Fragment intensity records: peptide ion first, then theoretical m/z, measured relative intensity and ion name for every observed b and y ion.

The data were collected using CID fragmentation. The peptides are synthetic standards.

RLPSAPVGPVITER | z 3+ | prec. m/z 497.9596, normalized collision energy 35
304.162 | 400 y2
311.687 | 2900 b6^2
357.711 | 7100 y6^2
361.221 | 2000 b7^2
367.245 | 200 b3
386.222 | 4800 y7^2
389.732 | 10000 b8^2
405.209 | 1400 y3
438.259 | 400 b9^2
454.277 | 200 b4
484.282 | 5098 y9^2
487.793 | 1200 b10^2
518.293 | 1600 y4
519.801 | 400 y10^2
525.314 | 3401 b5
544.335 | 2400 b11^2
594.859 | 500 b12^2
611.843 | 200 y12^2
617.362 | 400 y5
659.380 | 200 b13^2
714.414 | 4900 y6
721.436 | 3201 b7
771.436 | 2600 y7
778.457 | 2900 b8
870.504 | 400 y8

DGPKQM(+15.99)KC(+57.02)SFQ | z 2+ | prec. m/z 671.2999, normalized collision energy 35
294.145 | 600 y2
381.177 | 200 y3
398.203 | 200 b4
472.702 | 100 y7^2
481.215 | 200 b8^2
524.731 | 300 b9^2
526.262 | 700 b5
536.749 | 500 y8^2
541.208 | 1700 y4
585.276 | 1801 y9^2
598.265 | 3201 b10^2
613.786 | 10000 y10^2
801.392 | 700 b7
816.338 | 600 y6
944.396 | 600 y7
961.423 | 200 b8
1048.455 | 500 b9
1195.523 | 600 b10

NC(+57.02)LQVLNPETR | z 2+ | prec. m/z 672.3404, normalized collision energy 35
275.081 | 1801 b2
276.167 | 600 y2
388.165 | 2600 b3
405.209 | 200 y3
502.262 | 10000 y4
516.224 | 2100 b4
535.304 | 200 y9^2
615.292 | 5400 b5
616.305 | 9800 y5
728.376 | 4299 b6
729.389 | 8901 y6
828.457 | 5400 y7
842.419 | 4900 b7
939.472 | 300 b8
956.516 | 4600 y8
1068.514 | 500 b9
1069.600 | 3101 y9
1169.562 | 300 b10

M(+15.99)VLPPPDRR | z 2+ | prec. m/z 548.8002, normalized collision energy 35
175.119 | 2380 y1
247.111 | 1904 b2
272.154 | 952 y4^2
320.680 | 952 y5^2
331.220 | 10000 y2
360.195 | 4761 b3
369.206 | 9048 y6^2
425.748 | 2380 y7^2
457.248 | 952 b4
461.744 | 1428 b8^2
475.283 | 4761 y8^2
640.353 | 952 y5
737.405 | 3809 y6
766.380 | 2856 b7
850.489 | 952 y7
922.482 | 1428 b8
949.558 | 1904 y8

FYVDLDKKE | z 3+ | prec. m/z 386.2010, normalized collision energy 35
148.060 | 100 y1
202.629 | 300 y3^2
276.155 | 400 y2
311.139 | 1100 b2
316.684 | 2600 y5^2
374.198 | 600 y6^2
404.250 | 300 y3
423.732 | 10000 y7^2
505.271 | 6099 b8^2
519.277 | 200 y4
525.234 | 500 b4
632.361 | 200 y5
747.388 | 300 y6